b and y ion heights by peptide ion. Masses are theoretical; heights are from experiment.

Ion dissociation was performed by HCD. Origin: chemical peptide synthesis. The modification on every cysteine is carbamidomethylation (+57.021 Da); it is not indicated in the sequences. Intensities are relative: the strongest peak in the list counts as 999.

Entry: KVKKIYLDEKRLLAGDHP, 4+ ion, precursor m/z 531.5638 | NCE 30
988.619[42] <b8>
936.059[291] <b16^2+>
884.491[55] <y15^2+>
820.444[108] <y14^2+>
763.902[230] <y13^2+>
682.370[324] <y12^2+>
670.062[604] <b17^3+>
665.718[325] <y17^3+>
632.695[352] <y16^3+>
625.828[443] <y11^2+>
624.375[423] <b16^3+>
597.445[66] <b5>
589.997[53] <y15^3+>
568.315[265] <y10^2+>
559.334[107] <b9^2+>
547.298[53] <y14^3+>
543.347[35] <b13^3+>
509.604[133] <y13^3+>
503.793[308] <y9^2+>
496.215[53] <y5>
494.813[74] <b8^2+>
484.361[65] <b4>
455.249[93] <y12^3+>
437.300[135] <b7^2+>
380.758[122] <b6^2+>
379.212[90] <y10^3+>
356.266[56] <b3>
299.226[81] <b5^2+>
253.130[103] <y2>
242.684[21] <b4^2+>
228.171[106] <b2>
116.071[999] <y1>

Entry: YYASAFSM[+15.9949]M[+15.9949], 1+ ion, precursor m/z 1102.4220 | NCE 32
790.341[25] <b7>
776.295[20] <y7>
705.258[42] <y6>
703.309[26] <b6>
618.226[76] <y5>
556.240[96] <b5>
547.189[264] <y4>
485.203[104] <b4>
400.121[799] <y3>
398.171[215] <b3>
327.134[445] <b2>
313.089[999] <y2>
166.053[470] <y1>

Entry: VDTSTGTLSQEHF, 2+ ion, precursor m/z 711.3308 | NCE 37
1322.586[32] <y12>
1207.559[46] <y11>
1106.511[100] <y10>
1019.479[155] <y9>
918.432[266] <y8>
862.415[30] <b9>
861.410[123] <y7>
760.362[196] <y6>
662.299[10] <b7>
647.278[468] <y5>
561.251[21] <b6>
560.246[104] <y4>
432.188[236] <y3>
403.182[16] <b4>
380.685[9] <y6^2+>
316.150[175] <b3>
303.145[999] <y2>
215.103[903] <b2>
166.086[22] <y1>

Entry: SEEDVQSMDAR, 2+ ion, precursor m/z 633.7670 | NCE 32
1050.452[649] <y9>
921.409[538] <y8>
806.383[497] <y7>
707.314[999] <y6>
579.255[919] <y5>
560.220[86] <b5>
492.223[147] <y4>
461.151[354] <b4>
361.183[173] <y3>
346.124[219] <b3>
246.156[705] <y2>
217.082[952] <b2>
175.119[623] <y1>

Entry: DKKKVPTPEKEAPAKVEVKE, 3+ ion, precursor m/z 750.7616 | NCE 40
1227.694[51] <y11>
1099.599[86] <y10>
1023.583[37] <b9>
970.557[109] <y9>
899.520[345] <y8>
875.983[40] <y16^2+>
826.449[56] <y15^2+>
802.467[78] <y7>
797.488[128] <b7>
731.430[108] <y6>
727.398[128] <y13^2+>
640.864[35] <b11^2+>
614.351[32] <y11^2+>
603.335[116] <y5>
599.388[457] <b5>
576.343[45] <b10^2+>
504.266[150] <y4>
500.319[165] <b4>
399.248[40] <b7^2+>
375.224[224] <y3>
372.224[273] <b3>
276.155[999] <y2>
244.129[566] <b2>
148.060[134] <y1>

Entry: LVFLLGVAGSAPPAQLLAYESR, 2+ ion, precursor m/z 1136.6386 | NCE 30
1799.965[16] <y18>
1686.881[99] <y17>
1629.859[39] <y16>
1530.791[275] <y15>
1459.754[308] <y14>
1402.733[104] <y13>
1315.700[162] <y12>
1244.663[999] <y11>
1147.611[46] <y10>
1050.558[9] <y9>
979.521[18] <y8>
957.577[10] <b10>
870.545[27] <b9>
851.462[29] <y7>
813.523[56] <b8>
742.486[108] <b7>
738.378[45] <y6>
643.418[172] <b6>
625.294[80] <y5>
622.835[57] <y11^2+>
586.396[65] <b5>
554.257[72] <y4>
473.312[163] <b4>
391.194[50] <y3>
360.228[279] <b3>
262.151[74] <y2>
213.160[99] <b2>
175.119[17] <y1>

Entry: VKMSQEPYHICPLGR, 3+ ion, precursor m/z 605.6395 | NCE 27
1112.567[80] <y9>
963.460[10] <b8>
858.421[27] <y14^2+>
852.451[37] <y7>
794.374[999] <y13^2+>
728.854[289] <y12^2+>
715.392[95] <y6>
703.344[11] <b6>
685.338[41] <y11^2+>
621.308[28] <y10^2+>
607.305[28] <b10^2+>
602.308[106] <y5>
574.302[9] <b5>
556.787[95] <y9^2+>
550.763[53] <b9^2+>
508.261[10] <y8^2+>
442.277[69] <y4>
426.729[44] <y7^2+>
359.211[56] <b3>
228.171[171] <b2>
175.119[13] <y1>

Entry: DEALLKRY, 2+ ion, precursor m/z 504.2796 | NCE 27
763.482[795] <y6>
692.445[753] <y5>
579.361[979] <y4>
466.277[451] <y3>
446.766[616] <y7^2+>
429.198[260] <b4>
413.743[223] <b7^2+>
382.245[999] <y6^2+>
346.726[139] <y5^2+>
338.182[111] <y2>
316.114[861] <b3>
245.077[956] <b2>
182.081[126] <y1>

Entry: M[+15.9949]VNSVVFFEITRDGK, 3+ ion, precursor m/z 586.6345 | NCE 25
1211.642[22] <y10>
1112.573[85] <y9>
965.505[73] <y8>
818.437[76] <y7>
805.930[176] <y14^2+>
777.885[38] <b13^2+>
756.396[999] <y13^2+>
699.375[213] <y12^2+>
689.394[78] <y6>
655.859[67] <y11^2+>
646.323[37] <b6>
606.325[227] <y10^2+>
576.310[44] <y5>
556.790[190] <y9^2+>
483.256[74] <y8^2+>
409.722[28] <y7^2+>
361.154[55] <b3>
345.201[21] <y6^2+>
247.111[222] <b2>
204.134[163] <y2>
147.113[113] <y1>